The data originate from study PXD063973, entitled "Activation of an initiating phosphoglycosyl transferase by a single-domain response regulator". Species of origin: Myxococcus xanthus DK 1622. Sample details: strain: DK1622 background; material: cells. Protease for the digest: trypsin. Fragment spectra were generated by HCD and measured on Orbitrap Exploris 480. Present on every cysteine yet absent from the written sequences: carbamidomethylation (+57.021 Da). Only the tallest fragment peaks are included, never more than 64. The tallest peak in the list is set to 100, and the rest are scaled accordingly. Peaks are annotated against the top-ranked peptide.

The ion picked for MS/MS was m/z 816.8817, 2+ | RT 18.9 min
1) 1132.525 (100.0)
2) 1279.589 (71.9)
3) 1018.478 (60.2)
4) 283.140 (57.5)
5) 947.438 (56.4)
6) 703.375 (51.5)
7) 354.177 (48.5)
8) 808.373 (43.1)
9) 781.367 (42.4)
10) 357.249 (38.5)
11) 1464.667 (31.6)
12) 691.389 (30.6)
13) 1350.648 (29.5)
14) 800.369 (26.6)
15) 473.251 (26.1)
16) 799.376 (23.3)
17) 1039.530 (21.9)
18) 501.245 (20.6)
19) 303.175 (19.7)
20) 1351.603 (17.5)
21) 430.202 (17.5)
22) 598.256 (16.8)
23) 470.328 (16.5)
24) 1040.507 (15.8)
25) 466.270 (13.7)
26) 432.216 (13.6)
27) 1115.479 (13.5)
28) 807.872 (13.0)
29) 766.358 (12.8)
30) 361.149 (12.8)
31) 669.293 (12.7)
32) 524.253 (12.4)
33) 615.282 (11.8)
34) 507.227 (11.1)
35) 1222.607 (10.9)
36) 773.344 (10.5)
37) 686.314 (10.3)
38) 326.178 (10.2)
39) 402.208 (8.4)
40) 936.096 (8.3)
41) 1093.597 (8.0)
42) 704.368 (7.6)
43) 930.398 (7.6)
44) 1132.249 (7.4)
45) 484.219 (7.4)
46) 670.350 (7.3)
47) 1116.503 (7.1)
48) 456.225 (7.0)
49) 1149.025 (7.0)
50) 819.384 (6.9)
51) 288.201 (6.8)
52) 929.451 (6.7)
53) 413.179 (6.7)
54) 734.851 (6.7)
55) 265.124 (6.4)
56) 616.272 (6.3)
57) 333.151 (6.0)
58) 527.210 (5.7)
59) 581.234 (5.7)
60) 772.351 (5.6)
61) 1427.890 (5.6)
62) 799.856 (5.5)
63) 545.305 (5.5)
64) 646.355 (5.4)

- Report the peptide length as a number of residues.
  The peptide is 15 residues long.

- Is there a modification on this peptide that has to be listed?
  Nope.

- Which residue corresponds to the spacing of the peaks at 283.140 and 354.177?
  The difference is 71.037, which corresponds to alanine (A), residue mass 71.037.

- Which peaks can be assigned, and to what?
  y2 +QR: 303.175
y3 +E: 432.216
y4 +L: 545.305
y5 +T: 646.355
y6 +G: 703.375
y8 +ED: 947.438
y9 +A: 1018.478
y10 +N: 1132.525
y11 +F: 1279.589
y12 +A: 1350.648
y13 +N: 1464.667
y14++ +P: 781.367
b3 +APN: 283.140
b4 +A: 354.177
b5 +F: 501.245
b6 +N: 615.282
b7 +A: 686.314
b9 +ED: 930.398
y8-H2O: 929.451
y10-NH3: 1115.479
y14-H2O++: 772.351
b5-NH3: 484.219
b6-NH3: 598.256
b7-NH3: 669.293
a5: 473.251
prec-H2O++: 807.872
prec-NH3++: 808.373

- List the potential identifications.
  APNAFNAEDGTLEQR (99%)

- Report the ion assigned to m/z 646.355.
  The peak at m/z 646.355 is y5: the last 5 residues (TLEQR), charge 1+.